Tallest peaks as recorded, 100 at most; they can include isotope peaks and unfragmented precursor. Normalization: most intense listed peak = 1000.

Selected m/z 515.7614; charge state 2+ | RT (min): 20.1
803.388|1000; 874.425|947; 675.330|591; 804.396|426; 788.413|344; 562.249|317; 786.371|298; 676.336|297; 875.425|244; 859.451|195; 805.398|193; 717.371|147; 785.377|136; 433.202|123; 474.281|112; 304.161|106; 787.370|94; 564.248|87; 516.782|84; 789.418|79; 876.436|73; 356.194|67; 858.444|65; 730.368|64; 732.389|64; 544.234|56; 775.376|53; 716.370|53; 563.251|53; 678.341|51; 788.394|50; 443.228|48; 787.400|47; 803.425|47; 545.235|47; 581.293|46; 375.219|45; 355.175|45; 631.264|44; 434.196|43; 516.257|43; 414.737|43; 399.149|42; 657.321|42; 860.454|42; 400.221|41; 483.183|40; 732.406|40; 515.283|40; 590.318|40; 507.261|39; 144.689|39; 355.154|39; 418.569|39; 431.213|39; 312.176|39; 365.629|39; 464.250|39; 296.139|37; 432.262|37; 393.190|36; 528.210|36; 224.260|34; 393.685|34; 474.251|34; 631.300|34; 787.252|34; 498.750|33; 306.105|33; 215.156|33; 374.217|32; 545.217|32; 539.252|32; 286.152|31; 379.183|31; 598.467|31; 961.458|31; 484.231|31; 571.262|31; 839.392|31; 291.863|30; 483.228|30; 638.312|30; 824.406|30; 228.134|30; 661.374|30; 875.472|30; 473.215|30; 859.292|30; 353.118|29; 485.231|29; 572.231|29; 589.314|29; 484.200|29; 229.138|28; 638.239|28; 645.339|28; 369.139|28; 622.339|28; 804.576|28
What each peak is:
304.161	y2 +ER
433.202	y3 +E
562.249	y4 +E
675.330	y5 +L
803.388	y6 +Q
874.425	y7 +A
228.134	b2 +(+57.02)-VA
356.194	b3 +Q
286.152	y2-H2O
544.234	y4-H2O
545.217	y4-NH3
657.321	y5-H2O
785.377	y6-H2O
786.371	y6-NH3
393.190	y6-H2O^2
393.685	y6-NH3^2
581.293	b5-NH3
563.251	y4+i
676.336	y5+i
787.370	y6-NH3+i
804.396	y6+i
805.398	y6+2i
875.425	y7+i
876.436	y7+2i
Proposed sequence: (+57.02)-VAQLEEER
Chance of being right: 85%
Could also be: other (confidence 15%)
PTMs: carbamidomethylation on the N-terminus
Calculated monoisotopic mass: 1029.5091 Da
Precursor mass error: -0.8 ppm
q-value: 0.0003
Precursor neutral mass: 1029.508 Da
Order not fixed by the main ion series: E7-R8

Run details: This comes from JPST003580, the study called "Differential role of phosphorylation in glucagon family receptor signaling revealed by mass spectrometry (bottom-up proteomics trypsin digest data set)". The origin of the sample is Homo sapiens. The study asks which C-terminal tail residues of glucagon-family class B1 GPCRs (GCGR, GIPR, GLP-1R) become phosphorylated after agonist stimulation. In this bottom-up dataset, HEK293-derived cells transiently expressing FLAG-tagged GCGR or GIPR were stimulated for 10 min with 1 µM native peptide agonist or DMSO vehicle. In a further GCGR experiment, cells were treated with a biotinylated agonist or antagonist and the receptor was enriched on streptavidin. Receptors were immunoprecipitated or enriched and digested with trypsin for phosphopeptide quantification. Experimental condition: strain: FreeStyle 293-F; material: cells; treatment: glucagon (1-29); dose: 1 µM; time: 10 min. The protein sample was treated with trypsin for digestion.